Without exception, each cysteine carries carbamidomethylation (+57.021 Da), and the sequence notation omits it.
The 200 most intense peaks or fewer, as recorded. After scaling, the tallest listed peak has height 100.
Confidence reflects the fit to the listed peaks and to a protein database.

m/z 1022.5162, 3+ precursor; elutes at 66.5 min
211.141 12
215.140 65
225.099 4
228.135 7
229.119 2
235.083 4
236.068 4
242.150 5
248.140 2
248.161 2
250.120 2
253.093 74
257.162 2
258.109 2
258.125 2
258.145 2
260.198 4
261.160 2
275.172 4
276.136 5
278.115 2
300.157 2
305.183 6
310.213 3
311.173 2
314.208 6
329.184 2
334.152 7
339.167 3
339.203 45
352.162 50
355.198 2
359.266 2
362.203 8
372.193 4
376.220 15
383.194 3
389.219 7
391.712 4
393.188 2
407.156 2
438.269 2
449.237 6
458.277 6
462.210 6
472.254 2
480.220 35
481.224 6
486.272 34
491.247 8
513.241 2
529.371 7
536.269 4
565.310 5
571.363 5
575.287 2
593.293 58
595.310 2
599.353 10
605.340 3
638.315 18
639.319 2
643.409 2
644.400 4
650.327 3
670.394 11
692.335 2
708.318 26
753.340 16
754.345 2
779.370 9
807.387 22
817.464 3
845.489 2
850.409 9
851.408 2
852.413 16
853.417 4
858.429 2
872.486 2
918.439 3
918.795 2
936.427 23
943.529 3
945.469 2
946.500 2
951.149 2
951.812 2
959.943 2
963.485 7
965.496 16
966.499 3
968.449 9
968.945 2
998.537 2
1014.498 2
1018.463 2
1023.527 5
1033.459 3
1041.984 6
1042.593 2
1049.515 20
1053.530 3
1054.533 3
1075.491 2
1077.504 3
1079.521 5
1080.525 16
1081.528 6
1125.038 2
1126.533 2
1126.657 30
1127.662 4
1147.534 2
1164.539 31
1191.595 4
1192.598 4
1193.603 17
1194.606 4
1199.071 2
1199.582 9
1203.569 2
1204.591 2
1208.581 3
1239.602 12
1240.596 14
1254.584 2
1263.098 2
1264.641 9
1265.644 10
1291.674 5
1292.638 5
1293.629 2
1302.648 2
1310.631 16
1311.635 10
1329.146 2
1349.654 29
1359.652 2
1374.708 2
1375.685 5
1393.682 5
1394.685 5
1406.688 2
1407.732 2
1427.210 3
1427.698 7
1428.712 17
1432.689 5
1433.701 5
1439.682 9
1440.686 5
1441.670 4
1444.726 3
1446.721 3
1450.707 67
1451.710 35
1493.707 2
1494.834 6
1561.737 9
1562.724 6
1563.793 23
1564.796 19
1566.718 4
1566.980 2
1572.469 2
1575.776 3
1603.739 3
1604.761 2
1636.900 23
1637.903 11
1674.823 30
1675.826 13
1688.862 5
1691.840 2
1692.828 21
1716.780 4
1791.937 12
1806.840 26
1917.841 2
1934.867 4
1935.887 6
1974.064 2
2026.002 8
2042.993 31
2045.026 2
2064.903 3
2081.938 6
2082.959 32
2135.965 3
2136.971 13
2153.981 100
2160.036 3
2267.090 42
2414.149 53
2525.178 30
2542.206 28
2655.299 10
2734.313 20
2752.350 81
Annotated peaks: y2 +QK 275.172, y3 +S 362.203, y4 +S 449.237, y5 +S 536.269, y6 +G 593.293, y7 +D 708.318, y8 +V 807.387, y9 +E 936.427, y10 +I 1049.515, y11 +D 1164.539, y12 +K 1292.638, y13 +G 1349.654, y14 +T 1450.707, y17 +NNQ 1806.840, y18++ +E 968.449, y19 +F 2082.959, y19++ 1041.984, y20 +A 2153.981, y20++ 1077.504, y21 +I 2267.090, y22 +F 2414.149, y23 +Q 2542.206, y24 +L 2655.299, y25 +P 2752.350, y26+++ +V 951.149, b2 +TI 215.140, b3 +V 314.208, b23++ 1265.644, y2-H2O 257.162, y2-NH3 258.145, y12-NH3++ 638.315, y14-H2O 1432.689, y15-NH3 1561.737, y18-NH3++ 959.943, y20-NH3 2136.971, y21-H2O++ 1125.038, y22-NH3++ 1199.071, y23-NH3 2525.178, y23-NH3++ 1263.098, y25-H2O 2734.313, internal-DI 229.119, internal-LQ 242.150, internal-QF-CO 248.140, internal-FI 261.160, internal-QF 276.136, internal-IVP 310.213, internal-PLQ 339.203, internal-LQF 389.219, internal-VPLQ 438.269, internal-PLQF 486.272, internal-PLQFI 599.353, internal-PLQFIA 670.394, y18++ isotope 968.945, y14-H2O isotope 1433.701, y14 isotope 1451.710
Potential peptides: {"TIVPLQFIAFENNQTGKDIEVDGSSSQK": "99%"}
Mods: none
Theoretical neutral mass: 3064.5353 Da
Error: -2.8 ppm
Matched intensity: 52%
Bonds covered: 23 of 27
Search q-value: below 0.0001
Protein: Glucose-6-phosphate isomerase (pgi, A0A0B7H033)
Measured neutral mass: 3064.527 Da
Stretches of unproven order: T1-I2, N12-Q14, Q27-K28
Apparently also in the isolation window: DHVQLGEALDIVDFDAGTK, 2+, precursor 1022.01. Ions: y2 248.161, b2 253.093, y3 305.183, b3 352.162, y4 376.220, b4 480.220, y5 491.247, b6 650.327, y7 753.340, b7 779.370, b8 850.409, y8 852.413, b9 963.485, y9 965.496, y10 1080.525, b11 1191.595, y11 1193.603, y12 1264.641, y13 1393.682, y15 1563.793

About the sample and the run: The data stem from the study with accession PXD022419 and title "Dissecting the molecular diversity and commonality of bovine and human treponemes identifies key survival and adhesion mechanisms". The sample: organism: Treponema phagedenis; material: cell pellet. Proteolysis: trypsin. Mass spectrometer: Q Exactive.